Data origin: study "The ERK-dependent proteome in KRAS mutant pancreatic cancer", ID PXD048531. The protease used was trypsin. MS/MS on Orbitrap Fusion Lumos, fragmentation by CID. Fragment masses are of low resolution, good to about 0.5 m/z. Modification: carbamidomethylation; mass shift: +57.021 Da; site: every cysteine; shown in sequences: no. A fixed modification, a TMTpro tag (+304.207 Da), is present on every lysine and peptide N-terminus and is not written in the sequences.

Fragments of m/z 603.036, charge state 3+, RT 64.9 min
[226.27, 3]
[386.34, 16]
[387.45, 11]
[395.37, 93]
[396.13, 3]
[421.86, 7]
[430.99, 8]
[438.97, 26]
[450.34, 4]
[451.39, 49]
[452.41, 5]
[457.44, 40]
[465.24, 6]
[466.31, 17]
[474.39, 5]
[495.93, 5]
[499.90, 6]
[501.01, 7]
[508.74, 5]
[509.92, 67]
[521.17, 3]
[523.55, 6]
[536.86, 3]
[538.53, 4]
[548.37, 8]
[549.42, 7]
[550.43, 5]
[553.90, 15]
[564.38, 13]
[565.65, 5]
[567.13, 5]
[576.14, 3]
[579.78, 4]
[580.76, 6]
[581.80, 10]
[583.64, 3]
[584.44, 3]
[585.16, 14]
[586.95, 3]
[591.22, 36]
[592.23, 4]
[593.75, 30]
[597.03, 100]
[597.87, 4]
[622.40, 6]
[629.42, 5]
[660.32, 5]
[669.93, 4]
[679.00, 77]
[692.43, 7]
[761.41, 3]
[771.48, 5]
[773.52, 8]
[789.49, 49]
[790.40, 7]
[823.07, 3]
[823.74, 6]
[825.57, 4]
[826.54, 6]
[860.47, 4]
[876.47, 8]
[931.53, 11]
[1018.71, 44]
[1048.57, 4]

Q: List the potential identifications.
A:
  NAVALSASPQLK [99%]

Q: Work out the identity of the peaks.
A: y4^2 395.37 | b6^2 430.99 | y5^2 438.97 | y1 451.39 | y1+i 452.41 | b7-H2O^2 457.44 | b7^2 466.31 | y6^2 474.39 | b8^2 509.92 | y2 564.38 | precursor-H2O^3 597.03 | b10^2 622.40 | b4 660.32 | b11^2 679.00 | y3 692.43 | y4-H2O 771.48 | b5 773.52 | y4 789.49 | y4+i 790.40 | b6 860.47 | y5 876.47 | b7 931.53 | b8 1018.71